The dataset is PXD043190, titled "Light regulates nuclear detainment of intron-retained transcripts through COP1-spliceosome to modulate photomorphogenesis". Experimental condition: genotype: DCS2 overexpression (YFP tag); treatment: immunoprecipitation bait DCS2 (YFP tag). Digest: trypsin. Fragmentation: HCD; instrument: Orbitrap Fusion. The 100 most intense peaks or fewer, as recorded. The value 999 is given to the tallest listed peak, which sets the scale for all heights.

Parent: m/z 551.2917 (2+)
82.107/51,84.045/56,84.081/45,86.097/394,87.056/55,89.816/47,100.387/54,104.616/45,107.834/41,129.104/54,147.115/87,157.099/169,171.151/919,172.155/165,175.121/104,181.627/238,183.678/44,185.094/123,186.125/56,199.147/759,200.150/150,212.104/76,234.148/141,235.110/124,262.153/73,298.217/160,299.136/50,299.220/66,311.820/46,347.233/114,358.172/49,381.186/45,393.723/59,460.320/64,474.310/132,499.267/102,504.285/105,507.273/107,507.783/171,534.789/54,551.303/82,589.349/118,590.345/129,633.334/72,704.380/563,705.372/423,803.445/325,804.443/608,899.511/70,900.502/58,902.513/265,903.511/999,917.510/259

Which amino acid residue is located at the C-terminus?
Lysine, symbol K.

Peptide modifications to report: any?
Nope.

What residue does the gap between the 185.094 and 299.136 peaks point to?
Here the gap is 114.042, a match for asparagine (N) with its residue mass of 114.043.

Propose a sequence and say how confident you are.
SPNVDEILSK
P(correct): 99%

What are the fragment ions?
imm E-H2O 84.045
imm K-NH3 84.081
imm L/I 86.097
imm N 87.056
y1-H2O 129.104
y1 147.115
a2 157.099
b2 185.094
y2 234.148
b3 299.136
y3 347.233
b4-NH3 381.186
y7-NH3++ 393.723
y4 460.320
y9-NH3++ 499.267
y9++ 507.783
precursor++ 551.303
y6 704.380
y8 917.510

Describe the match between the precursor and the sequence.
Calculated m/z: 551.2930; error: -2.3 ppm.

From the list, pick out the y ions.
y1, y2, y3, y4, y6, y8 and y9.

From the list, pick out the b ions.
b2 and b3.

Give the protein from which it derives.
Protein MRG1 (MRG1, Q94C32), residues 185 to 194 (other genes whose proteins hold it: 4).